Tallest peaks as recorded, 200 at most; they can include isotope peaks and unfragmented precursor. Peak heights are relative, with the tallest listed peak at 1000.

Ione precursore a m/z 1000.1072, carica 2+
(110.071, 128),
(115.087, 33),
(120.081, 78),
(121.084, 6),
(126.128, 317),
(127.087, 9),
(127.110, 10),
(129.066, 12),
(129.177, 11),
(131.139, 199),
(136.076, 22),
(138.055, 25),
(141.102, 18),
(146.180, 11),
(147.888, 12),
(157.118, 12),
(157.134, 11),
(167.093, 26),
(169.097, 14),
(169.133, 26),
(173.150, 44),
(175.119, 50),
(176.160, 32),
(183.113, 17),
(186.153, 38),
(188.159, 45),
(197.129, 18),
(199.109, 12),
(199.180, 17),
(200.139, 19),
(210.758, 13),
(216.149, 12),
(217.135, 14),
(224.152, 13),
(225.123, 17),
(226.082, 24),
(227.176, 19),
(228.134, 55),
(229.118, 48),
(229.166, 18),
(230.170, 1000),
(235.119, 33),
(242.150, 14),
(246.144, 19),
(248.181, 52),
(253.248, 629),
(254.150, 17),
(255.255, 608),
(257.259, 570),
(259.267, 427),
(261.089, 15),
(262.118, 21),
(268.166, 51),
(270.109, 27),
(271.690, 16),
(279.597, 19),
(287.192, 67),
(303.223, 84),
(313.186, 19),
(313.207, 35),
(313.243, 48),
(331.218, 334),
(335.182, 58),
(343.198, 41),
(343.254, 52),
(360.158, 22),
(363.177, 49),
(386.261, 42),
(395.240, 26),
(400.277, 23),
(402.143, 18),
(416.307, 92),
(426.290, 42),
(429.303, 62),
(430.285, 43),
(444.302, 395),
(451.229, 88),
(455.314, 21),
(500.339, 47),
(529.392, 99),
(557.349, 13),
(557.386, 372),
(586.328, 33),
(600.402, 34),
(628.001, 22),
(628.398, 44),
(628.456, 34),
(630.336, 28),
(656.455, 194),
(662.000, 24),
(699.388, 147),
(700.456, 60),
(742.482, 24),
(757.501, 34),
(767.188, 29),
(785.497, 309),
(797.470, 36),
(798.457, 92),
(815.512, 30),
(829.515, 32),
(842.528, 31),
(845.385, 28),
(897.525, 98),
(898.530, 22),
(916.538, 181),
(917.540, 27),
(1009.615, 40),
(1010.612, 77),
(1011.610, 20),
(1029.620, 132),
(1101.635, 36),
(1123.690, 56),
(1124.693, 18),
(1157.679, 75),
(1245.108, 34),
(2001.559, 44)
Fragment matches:
126.128 → reporter
131.139 → reporter
228.134 → y2-H2O
229.118 → y2-NH3
230.170 → tag ion
246.144 → y2
303.223 → a1
313.186 → internal LQA
331.218 → b1
343.198 → y3
360.158 → internal VEM
416.307 → a2
426.290 → b2-H2O
444.302 → b2
500.339 → internal AAK[TMT6plex]
529.392 → a3
557.386 → b3
628.398 → internal QAAK[TMT6plex]
628.456 → a4
656.455 → b4
700.456 → y4
757.501 → a5
785.497 → b5
842.528 → y6
916.538 → b6
917.540 → b6 M+1
1029.620 → b7
1157.679 → b8
Rank 1: [TMT6plex]-TLIVEMLQAAK[TMT6plex]PQV
Confidence: very strong
Calculated monoisotopic mass: 1998.1953 Da
Precursor error: +2.3 ppm
Explained intensity: 46%

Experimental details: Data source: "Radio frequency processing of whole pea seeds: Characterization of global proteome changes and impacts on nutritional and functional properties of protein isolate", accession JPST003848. The material is from Lathyrus oleraceus subsp. oleraceus. The sample: material: seed protein isolate. The proteins were cleaved with trypsin. Tandem mass spectra were obtained on Q Exactive.